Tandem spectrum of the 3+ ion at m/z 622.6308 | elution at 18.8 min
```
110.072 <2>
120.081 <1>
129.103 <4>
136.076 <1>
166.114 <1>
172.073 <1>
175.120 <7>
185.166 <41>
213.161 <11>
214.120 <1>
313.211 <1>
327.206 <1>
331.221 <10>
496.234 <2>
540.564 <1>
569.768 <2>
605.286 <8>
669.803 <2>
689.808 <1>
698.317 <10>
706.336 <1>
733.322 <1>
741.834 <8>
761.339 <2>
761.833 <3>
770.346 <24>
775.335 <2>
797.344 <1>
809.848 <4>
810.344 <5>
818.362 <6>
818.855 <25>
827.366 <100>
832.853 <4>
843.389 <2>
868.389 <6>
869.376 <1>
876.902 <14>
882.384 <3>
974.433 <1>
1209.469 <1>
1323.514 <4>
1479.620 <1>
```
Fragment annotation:
y1	175.120
y2	331.221
y2(2+)	166.114
y7(2+)	496.234
y8(2+)	569.768
y9(2+)	605.286
y10(2+)	669.803
y11(2+)	698.317
y12(2+)	741.834
y13(2+)	770.346
y14(2+)	827.366
y15(2+)	876.902
b2	213.161
b3	327.206
y2-H2O	313.211
y5-NH3	706.336
y6-NH3	843.389
y7-NH3	974.433
y11-NH3(2+)	689.808
y12-NH3(2+)	733.322
y13-H2O(2+)	761.339
y13-NH3(2+)	761.833
y14-H2O(2+)	818.362
y14-NH3(2+)	818.855
y15-NH3(2+)	868.389
a2	185.166
internal-NG	172.073
internal-VN	214.120
Imm-H	110.072
Imm-F	120.081
Imm-Y	136.076
Peptide matches:
- LVNGSGEAFMHNYDRR (99%)
Mods: none; Theoretical neutral mass: 1864.8639 Da; Explained intensity: 90%; Protein: L-aspartate oxidase (nadB, Q72B29); Location: 275-290

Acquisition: Species in the dataset: Nitratidesulfovibrio vulgaris str. Hildenborough and Methanococcus maripaludis S2. Stationary-phase cells pelleted, washed, sonicated in Tris; 100 µg protein reduced, alkylated and trypsin-digested by protein aggregation capture; peptides analysed by EASY nanoLC1000 with Orbitrap Exploris 480 MS/MS, label-free. Proteins were digested with trypsin. Tandem mass spectra were obtained on Orbitrap Exploris 480 by means of HCD fragmentation.